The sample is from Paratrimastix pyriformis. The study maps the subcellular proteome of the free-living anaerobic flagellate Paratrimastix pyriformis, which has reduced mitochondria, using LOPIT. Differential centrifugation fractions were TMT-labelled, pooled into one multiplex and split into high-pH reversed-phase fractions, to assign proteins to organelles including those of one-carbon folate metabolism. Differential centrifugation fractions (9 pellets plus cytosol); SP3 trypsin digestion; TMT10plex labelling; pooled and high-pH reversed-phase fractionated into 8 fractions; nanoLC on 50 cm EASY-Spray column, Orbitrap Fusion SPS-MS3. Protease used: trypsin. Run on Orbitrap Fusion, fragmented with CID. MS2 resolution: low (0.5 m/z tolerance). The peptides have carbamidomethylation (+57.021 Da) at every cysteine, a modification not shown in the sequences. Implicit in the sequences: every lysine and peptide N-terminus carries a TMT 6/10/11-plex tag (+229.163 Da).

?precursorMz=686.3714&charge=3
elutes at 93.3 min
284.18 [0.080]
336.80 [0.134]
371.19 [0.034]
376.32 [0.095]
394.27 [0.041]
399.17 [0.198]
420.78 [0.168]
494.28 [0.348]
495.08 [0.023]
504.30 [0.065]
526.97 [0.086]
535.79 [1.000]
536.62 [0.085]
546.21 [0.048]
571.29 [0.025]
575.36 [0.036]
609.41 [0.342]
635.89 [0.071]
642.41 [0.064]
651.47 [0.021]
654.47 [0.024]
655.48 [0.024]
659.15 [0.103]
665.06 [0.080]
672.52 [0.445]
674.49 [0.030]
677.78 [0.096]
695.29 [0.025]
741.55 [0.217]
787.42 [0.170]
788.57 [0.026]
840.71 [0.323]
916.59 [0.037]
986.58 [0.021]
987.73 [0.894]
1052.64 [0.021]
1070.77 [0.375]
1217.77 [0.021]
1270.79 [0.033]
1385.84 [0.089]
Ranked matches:
* VPTDVVM[+15.9949]PGEDPAQK	very strong
Monoisotopic mass: 2056.0916 Da | Precursor error: +0.4 ppm | Intensity explained: 87% | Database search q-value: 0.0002 | Source protein: Drug/Metabolite Transporter (PAPYR_8935, A0ABQ8UD29) | Species: Paratrimastix pyriformis
Fragment matches: y4(2+) 336.80, y1 376.32, y5(2+) 394.27, b6(2+) 420.78, b7(2+) 494.28, y2 504.30, y8-18(2+) 526.97, y8(2+) 535.79, b9(2+) 571.29, y3 575.36, y9(2+) 609.41, b10(2+) 635.89, b4 642.41, y4-18 654.47, y10(2+) 659.15, y4 672.52, b5 741.55, y5 787.42, y5 isotope 788.57, b6 840.71, y6 916.59, b7 987.73, y8-18 1052.64, y8 1070.77, y9 1217.77, b10 1270.79, b11 1385.84